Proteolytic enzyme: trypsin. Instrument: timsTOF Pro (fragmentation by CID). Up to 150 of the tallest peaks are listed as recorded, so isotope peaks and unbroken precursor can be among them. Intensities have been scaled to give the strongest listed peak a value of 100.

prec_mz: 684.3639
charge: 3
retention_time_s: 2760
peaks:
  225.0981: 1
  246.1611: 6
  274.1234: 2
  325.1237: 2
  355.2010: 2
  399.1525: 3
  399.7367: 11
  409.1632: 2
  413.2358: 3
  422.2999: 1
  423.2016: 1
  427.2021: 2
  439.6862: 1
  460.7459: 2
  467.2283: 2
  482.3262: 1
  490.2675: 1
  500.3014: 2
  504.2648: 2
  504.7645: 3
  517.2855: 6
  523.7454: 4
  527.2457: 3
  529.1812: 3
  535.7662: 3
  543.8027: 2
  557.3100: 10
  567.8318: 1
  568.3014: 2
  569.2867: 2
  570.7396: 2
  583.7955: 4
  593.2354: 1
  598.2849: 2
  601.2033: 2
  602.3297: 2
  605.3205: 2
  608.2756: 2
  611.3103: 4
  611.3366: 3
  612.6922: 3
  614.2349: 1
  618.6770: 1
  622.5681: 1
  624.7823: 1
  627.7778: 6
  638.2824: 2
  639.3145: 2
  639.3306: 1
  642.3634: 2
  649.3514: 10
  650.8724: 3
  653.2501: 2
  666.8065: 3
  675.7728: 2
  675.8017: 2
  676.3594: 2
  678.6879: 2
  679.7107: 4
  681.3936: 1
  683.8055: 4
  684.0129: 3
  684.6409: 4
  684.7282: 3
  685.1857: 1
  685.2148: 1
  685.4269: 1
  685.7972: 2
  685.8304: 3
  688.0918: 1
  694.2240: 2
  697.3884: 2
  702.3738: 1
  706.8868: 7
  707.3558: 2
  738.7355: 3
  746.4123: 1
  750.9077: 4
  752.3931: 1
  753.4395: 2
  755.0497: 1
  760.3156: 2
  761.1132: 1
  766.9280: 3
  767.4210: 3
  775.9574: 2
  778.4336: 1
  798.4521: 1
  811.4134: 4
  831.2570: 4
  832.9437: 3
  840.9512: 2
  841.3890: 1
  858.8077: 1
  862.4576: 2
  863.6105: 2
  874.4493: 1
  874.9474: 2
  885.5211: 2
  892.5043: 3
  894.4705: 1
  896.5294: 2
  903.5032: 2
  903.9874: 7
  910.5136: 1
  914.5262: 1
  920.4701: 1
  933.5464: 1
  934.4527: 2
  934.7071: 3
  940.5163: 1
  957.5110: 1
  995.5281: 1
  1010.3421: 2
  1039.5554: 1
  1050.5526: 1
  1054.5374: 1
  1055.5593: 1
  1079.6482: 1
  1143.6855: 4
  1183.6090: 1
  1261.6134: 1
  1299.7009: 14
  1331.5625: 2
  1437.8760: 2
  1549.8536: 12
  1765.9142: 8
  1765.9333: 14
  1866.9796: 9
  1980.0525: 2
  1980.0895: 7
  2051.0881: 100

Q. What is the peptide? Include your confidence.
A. ALTTDHIWSLDAPLRDAR (confident, 99%)

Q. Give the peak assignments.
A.
y2 246.1611
y7²⁺ 399.7367
b8-H2O²⁺ 460.7459
internal TDHI 467.2283
b9-H2O²⁺ 504.2648
y4 517.2855
y10²⁺ 557.3100
b6 639.3145
parent-NH3³⁺ 678.6879
y12²⁺ 706.8868
b7 752.3931
y7 798.4521
y14²⁺ 832.9437
y15-H2O²⁺ 874.4493
y15-NH3²⁺ 874.9474
b16-H2O²⁺ 894.4705
b8-H2O 920.4701
y11 1299.7009
y13 1549.8536
y15 1765.9142
y16 1866.9796
y17 1980.0525
parent 2051.0881

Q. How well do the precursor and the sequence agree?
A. With a calculated m/z of 684.3605, the error comes to +5.0 ppm.

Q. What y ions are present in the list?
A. y2, y4, y7, y10, y11, y12, y13, y14, y15, y16 and y17.